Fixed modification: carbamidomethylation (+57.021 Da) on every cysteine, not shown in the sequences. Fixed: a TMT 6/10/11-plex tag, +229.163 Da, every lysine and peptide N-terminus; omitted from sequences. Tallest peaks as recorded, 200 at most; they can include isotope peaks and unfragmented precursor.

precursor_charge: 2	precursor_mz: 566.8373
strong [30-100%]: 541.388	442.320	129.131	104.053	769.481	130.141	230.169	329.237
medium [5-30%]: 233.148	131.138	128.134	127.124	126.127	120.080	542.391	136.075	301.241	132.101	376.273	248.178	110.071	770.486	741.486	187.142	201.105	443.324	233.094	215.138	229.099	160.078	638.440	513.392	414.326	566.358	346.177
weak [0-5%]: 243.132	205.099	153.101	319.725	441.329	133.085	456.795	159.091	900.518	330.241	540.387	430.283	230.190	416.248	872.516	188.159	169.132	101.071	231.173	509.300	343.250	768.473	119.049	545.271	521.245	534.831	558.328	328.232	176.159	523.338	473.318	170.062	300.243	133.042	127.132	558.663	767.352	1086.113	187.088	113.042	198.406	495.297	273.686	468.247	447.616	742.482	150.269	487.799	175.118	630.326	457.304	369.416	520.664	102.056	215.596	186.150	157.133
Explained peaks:
y1 132.101
y2 233.148
b1 329.237
b2 442.320
b3 541.388
b4 638.440
b5 769.481
b6 900.518
y2-H2O 215.138
y3-H2O 346.177
a1 301.241
a2 414.326
a3 513.392
a5 741.486
internal PM-CO 201.105
internal MT-CO 205.099
internal PM 229.099
internal MT 233.094
imm. M 104.053
intact tag 230.169
reporter 126.127
reporter 127.124
reporter 127.132
reporter 128.134
reporter 129.131
reporter 130.141
reporter 131.138
intact tag iso1 231.173
b1 iso1 330.241
b2 iso1 443.324
b3 iso1 542.391
a5 iso1 742.482
b5 iso1 770.486
Ranked matches:
1) VIVPMMTL, 0.99
Share of listed intensity explained: 75% | Precursor neutral mass: 1131.660 Da | Specificity: one end was not made by the enzyme

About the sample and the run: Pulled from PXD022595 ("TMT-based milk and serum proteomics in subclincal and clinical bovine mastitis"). In terms of species, the sample is from Bos taurus. Naturally occurring bovine mastitis was studied by quantifying milk and serum proteome changes in healthy cows, cows with subclinical mastitis and cows with clinical mastitis. Samples from individual cows were TMT sixplex labelled together with a pooled internal standard and analysed by shotgun LC-MS/MS; these runs are the serum sets. Experimental condition: material: serum. Digestion protease: trypsin. Measurements were performed with Q Exactive as the instrument.